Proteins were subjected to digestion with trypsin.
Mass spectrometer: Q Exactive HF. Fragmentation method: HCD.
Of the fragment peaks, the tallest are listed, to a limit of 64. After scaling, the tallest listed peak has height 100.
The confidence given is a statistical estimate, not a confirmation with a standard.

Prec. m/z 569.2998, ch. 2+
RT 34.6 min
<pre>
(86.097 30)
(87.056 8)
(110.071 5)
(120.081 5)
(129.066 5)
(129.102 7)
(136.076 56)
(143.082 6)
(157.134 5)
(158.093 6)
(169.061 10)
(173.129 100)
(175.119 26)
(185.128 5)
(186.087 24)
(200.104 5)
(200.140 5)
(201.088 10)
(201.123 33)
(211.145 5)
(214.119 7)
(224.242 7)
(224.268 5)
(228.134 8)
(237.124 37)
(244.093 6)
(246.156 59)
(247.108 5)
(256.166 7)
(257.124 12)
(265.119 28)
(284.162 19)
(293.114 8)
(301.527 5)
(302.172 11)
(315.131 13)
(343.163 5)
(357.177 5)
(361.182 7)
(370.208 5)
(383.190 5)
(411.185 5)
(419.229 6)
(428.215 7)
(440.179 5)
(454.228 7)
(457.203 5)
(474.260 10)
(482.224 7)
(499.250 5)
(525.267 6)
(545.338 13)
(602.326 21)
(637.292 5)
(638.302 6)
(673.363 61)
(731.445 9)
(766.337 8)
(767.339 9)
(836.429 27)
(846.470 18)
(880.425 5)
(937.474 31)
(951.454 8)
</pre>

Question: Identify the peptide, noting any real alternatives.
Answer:
  SLTYAQLDAR [0.99]

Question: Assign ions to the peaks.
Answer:
86.097 immonium L/I
136.076 immonium Y
158.093 y1-NH3
173.129 a2
175.119 y1
200.104 int(AQ)
201.123 b2
237.124 int(TY-CO)
246.156 y2
247.108 int(TY-H2O)
265.119 int(TY)
284.162 b3-H2O
302.172 b3
357.177 int(QLD)
361.182 y3
428.215 int(AQLD)
602.326 y5
673.363 y6
836.429 y7
937.474 y8
Likely also present: GQAIEEAFDR (2+), giving b2 186.087, b3 257.124, b4 370.208, b5 499.250, y5 637.292, y6 766.337